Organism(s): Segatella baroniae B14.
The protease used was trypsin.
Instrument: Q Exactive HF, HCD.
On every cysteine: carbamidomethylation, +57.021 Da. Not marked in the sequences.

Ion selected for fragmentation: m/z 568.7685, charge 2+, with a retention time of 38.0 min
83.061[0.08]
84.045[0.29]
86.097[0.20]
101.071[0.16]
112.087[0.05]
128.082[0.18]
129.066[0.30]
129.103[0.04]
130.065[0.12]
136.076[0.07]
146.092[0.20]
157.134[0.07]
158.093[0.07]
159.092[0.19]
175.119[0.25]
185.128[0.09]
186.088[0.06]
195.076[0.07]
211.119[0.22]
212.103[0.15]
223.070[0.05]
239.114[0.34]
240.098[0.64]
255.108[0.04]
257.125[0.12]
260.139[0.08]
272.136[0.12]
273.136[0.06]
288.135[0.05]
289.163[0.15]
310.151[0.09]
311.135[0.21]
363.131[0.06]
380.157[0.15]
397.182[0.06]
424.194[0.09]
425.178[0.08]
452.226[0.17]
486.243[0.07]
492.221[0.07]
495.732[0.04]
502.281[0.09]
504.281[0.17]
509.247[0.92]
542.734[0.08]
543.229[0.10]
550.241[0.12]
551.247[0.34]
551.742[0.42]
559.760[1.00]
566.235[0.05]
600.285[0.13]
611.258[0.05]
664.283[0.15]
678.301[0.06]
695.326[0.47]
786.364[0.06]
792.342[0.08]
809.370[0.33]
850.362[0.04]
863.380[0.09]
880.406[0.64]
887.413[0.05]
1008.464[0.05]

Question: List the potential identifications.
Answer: QQANWGYNR
Est. probability: 0.90

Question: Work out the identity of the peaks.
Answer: 84.045 imm Q-NH3; 101.071 a1; 112.087 imm R-NH3; 136.076 imm Y; 158.093 y1-NH3; 159.092 imm W; 175.119 y1; 186.088 int(AN); 239.114 b2-H2O; 240.098 b2-NH3; 257.125 b2; 272.136 y2-NH3; 289.163 y2; 310.151 b3-H2O; 311.135 b3-NH3; 424.194 b4-H2O; 425.178 b4-NH3; 452.226 y3; 492.221 y4-NH3; 509.247 y4; 559.760 parent-H2O^2+; 611.258 b5-NH3; 678.301 y5-NH3; 695.326 y5; 792.342 y6-NH3; 809.370 y6; 863.380 y7-NH3; 880.406 y7; 1008.464 y8

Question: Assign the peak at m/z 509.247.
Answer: That's y4 at m/z 509.247, in other words the last 4 residues (GYNR), charge 1+.